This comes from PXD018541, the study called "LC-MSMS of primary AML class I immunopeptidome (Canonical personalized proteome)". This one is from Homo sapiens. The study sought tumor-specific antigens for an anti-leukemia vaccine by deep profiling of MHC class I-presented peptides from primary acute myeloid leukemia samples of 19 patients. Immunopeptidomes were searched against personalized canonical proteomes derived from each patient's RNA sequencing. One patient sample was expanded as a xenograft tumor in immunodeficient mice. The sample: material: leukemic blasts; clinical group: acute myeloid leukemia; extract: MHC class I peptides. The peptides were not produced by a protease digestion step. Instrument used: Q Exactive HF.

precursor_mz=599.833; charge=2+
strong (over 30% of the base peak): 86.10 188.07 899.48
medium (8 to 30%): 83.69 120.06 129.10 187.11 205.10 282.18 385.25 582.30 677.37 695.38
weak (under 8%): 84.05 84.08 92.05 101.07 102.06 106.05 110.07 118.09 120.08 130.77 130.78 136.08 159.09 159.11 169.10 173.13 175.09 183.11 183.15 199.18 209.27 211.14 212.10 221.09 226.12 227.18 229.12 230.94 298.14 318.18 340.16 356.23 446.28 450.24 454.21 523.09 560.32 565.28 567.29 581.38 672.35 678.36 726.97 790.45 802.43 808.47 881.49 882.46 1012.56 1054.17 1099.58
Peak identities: 205.10 y1+; 318.18 y2+; 446.28 y3+; 560.32 y4+; 802.43 y6+; 899.48 y7+; 450.24 y7++; 1012.56 y8+; 187.11 b2+; 881.49 b8+; 882.46 y7-NH3+; 169.10 b2-H2O+; 282.18 b3-H2O+; 159.11 a2+; 183.15 int(LP-CO); 211.14 int(LP); 212.10 int(PN); 340.16 int(PNQ); 356.23 int(NKI); 454.21 int(PNQN); 582.30 int(PNQNK); 695.38 int(PNQNKI); 84.05 immonium Q-NH3; 84.08 immonium K-NH3; 86.10 immonium L/I; 101.07 immonium Q; 159.09 immonium W
Assignment: VSLPNQNKIW
How sure: almost certain
Mods: none
Elemental formula: C55H87N15O15
Share of listed intensity explained: 65%
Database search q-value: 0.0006
Source protein: (Lyso)-N-acylphosphatidylethanolamine lipase (ABHD4, Q8TB40)
Species: Homo sapiens
Order not shown by the fragments: V1-S2, N5-Q6